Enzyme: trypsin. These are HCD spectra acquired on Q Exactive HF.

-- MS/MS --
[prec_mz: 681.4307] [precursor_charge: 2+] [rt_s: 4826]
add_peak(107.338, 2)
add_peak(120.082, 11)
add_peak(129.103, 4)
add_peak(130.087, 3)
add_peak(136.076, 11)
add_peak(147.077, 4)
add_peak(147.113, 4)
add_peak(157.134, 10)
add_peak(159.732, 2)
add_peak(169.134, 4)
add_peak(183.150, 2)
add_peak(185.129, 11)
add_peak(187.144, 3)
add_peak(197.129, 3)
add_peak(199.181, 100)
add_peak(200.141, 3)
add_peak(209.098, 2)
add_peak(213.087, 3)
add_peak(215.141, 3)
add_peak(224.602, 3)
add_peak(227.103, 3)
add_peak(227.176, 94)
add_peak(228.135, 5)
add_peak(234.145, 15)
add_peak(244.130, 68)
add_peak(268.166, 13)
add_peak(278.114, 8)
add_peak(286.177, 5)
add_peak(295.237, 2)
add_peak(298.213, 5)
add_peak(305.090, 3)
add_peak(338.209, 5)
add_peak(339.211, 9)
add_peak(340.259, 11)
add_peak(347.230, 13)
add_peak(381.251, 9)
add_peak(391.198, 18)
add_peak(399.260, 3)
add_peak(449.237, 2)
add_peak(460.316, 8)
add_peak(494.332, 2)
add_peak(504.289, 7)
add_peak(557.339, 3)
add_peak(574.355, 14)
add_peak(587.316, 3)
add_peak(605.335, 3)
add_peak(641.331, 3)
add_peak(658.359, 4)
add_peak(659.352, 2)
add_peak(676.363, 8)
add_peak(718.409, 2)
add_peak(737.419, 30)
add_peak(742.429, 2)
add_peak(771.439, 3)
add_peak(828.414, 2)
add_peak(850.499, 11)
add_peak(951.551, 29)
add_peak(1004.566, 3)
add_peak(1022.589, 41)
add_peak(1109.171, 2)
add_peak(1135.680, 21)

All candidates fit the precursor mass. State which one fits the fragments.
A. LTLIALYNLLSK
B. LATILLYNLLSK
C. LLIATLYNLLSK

Result: C, LLIATLYNLLSK.

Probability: 99%
Assigned peaks: 129.103 y1-H2O, 130.087 y1-NH3, 136.076 immonium Y, 147.113 y1, 157.134 internal-IA-CO, 185.129 internal-IA, 187.144 internal-TL-CO, 197.129 internal-TL-H2O, 199.181 a2, 200.141 internal-NL-CO, 215.141 internal-TL, 227.176 b2, 228.135 internal-NL, 234.145 y2, 268.166 internal-IAT-H2O, 278.114 internal-YN, 286.177 internal-IAT, 298.213 internal-LIA, 340.259 b3, 347.230 y3, 391.198 internal-LYN, 399.260 internal-LIAT, 449.237 internal-ATLY, 460.316 y4, 494.332 b5-H2O, 557.339 y5-NH3, 574.355 y5, 737.419 y6, 850.499 y7, 951.551 y8, 1004.566 y9-H2O, 1022.589 y9, 1135.680 y10